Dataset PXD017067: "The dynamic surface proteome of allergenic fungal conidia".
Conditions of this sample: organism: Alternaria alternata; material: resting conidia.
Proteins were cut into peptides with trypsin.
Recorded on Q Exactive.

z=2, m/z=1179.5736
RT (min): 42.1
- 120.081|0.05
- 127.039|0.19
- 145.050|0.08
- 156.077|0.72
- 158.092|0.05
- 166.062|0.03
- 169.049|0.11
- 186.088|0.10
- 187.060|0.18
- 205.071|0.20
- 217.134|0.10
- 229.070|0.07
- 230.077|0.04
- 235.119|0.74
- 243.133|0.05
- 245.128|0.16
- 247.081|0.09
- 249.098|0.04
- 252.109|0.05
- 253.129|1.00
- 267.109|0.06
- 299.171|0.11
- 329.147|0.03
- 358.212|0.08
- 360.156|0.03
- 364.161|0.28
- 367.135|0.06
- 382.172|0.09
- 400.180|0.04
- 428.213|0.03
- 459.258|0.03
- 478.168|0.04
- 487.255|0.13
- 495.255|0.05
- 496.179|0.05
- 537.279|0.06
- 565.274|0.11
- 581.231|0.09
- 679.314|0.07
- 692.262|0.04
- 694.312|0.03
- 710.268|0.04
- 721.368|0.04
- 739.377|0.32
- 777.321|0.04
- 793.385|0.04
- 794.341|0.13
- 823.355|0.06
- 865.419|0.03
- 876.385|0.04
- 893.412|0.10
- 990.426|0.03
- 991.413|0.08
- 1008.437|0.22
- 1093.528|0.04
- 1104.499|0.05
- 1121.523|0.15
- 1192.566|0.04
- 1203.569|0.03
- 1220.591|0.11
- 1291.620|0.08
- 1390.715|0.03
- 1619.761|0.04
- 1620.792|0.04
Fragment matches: 156.08 (y1 +H) | 253.13 (y2 +P) | 382.17 (y3 +E) | 495.26 (y4 +I) | 739.38 (y6 +PF) | 186.09 (b2 +NA) | 299.17 (b3 +I) | 428.21 (b4 +E) | 565.27 (b5 +H) | 679.31 (b6 +N) | 794.34 (b7 +D) | 893.41 (b8 +V) | 1008.44 (b9 +D) | 1121.52 (b10 +I) | 1220.59 (b11 +V) | 1291.62 (b12 +A) | 1619.76 (b15 +VND) | 235.12 (y2-H2O) | 364.16 (y3-H2O) | 721.37 (y6-H2O) | 777.32 (b7-NH3) | 876.39 (b8-NH3) | 990.43 (b9-H2O) | 991.41 (b9-NH3) | 1104.50 (b10-NH3) | 1203.57 (b11-NH3) | 1093.53 (b20-NH3^2+) | 158.09 (a2) | 537.28 (a5) | 865.42 (a8) | 217.13 (internal PF-CO) | 230.08 (internal ND) | 243.13 (internal IE) | 245.13 (internal PF) | 249.10 (internal EH-H2O) | 252.11 (internal HN) | 267.11 (internal EH) | 329.15 (internal NDV) | 358.21 (internal PFI) | 360.16 (internal DPF) | 367.14 (internal HND) | 400.18 (internal AVND) | 487.26 (internal PFIE) | 496.18 (internal EHND) | 120.08 (imm(F))
Possible identities:
1) NAIEHNDVDIVAVNDPFIEPH: almost certain, 99%
Mods: none
Calculated mass: 2357.1288 Da
Intensity explained: 81%
Backbone bonds with an ion: 16 of 20
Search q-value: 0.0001
Observed mass: 2357.133 Da
Termini: one end was not made by the enzyme
Residues whose order the peaks leave open: N1-A2, V13-D15, P16-F17